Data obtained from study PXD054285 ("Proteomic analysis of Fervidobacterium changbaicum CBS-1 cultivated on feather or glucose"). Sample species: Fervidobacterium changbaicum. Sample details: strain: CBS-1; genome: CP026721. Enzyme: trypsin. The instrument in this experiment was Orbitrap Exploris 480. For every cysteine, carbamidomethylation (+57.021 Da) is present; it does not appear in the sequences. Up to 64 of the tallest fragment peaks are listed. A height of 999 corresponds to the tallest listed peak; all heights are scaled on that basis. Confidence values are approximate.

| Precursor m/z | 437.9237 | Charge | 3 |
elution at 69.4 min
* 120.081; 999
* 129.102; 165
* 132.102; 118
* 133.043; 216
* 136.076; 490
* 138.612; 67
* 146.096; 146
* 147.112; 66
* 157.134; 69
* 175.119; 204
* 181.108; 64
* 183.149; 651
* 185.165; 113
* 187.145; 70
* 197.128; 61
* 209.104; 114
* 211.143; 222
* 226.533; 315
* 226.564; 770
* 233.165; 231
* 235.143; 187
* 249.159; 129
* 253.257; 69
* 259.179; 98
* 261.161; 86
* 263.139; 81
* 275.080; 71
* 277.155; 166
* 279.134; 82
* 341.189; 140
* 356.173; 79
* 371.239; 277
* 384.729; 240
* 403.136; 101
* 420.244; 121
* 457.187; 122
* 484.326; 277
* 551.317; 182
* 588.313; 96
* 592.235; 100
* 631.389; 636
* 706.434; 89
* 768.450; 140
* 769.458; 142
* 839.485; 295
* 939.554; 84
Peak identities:
- y1, 175.119
- y3, 371.239
- y4, 484.326
- y5, 631.389
- y6, 768.450
- y6++, 384.729
- y7, 839.485
- y7++, 420.244
- y9++, 551.317
- b2, 211.143
- b6++, 341.189
- a2, 183.149
- AH-CO internal, 181.108
- PV internal, 197.128
- AH internal, 209.104
- FL-CO internal, 233.165
- YV-CO internal, 235.143
- IY-CO internal, 249.159
- FL internal, 261.161
- YV internal, 263.139
- IY internal, 277.155
- AHF internal, 356.173
- Imm-F, 120.081
- Imm-Y, 136.076
Hits: {"PIYVAHFLPVR": 0.99}
Modifications: none | Molecular formula: C65H98N16O13 | Calculated mass: 1310.7499 Da | Bond coverage: 7 of 10 | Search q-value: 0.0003 | Protein: DNA-directed RNA polymerase subunit beta (rpoB, A0ABX5QTE0) | Location: 161-171 | Organism: Fervidobacterium changbaicum